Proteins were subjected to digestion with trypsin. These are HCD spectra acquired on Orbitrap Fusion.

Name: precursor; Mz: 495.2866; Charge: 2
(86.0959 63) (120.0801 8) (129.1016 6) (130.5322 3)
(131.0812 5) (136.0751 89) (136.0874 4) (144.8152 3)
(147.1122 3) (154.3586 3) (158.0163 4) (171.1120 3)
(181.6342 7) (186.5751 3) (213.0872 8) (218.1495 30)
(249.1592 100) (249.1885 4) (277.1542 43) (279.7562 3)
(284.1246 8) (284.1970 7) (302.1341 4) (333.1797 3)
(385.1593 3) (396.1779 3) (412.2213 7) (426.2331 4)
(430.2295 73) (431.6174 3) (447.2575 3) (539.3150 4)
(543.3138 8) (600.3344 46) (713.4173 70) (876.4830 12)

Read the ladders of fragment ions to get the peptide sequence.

The precursor at m/z 495.2866, charge 2+, has a neutral mass of 988.559 Da.

y series, read from the C-terminus, beginning at water plus a proton (19.018):
y1 147.1122: +128.0944 = K
y2 218.1495: +71.0373 = A
y3 333.1797: +115.0302 = D
y4 430.2295: +97.0498 = P
y5 543.3138: +113.0843 = L/I
y6 600.3344: +57.0206 = G
y7 713.4173: +113.0829 = L/I
y8 876.4830: +163.0657 = Y
What is left from the last y ion to MH+: 113.08 = L/I

From the N-terminus, the b series, with one proton (1.007) as its origin:
b2 277.1542: +276.1469 = a gap that fits L/I + Y (order open)
b4 447.2575: +170.1033 = a gap that fits A + V, or G + L/I (order open)

LYIGLPDAK matches; calculated mass 988.559 Da. Caveat: nothing in these steps tells L from I.

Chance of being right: 99%
Fragment matches: Imm-L/I (86.0959), y1-H2O (129.1016), Imm-Y (136.0751), y1 (147.1122), internal IG (171.1120), internal PD (213.0872), y2 (218.1495), a2 (249.1592), b2 (277.1542), internal PDA (284.1246), internal IGL (284.1970), y3 (333.1797), y4-H2O (412.2213), y4 (430.2295), b4 (447.2575), y5 (543.3138), y6 (600.3344), y7 (713.4173), y8 (876.4830)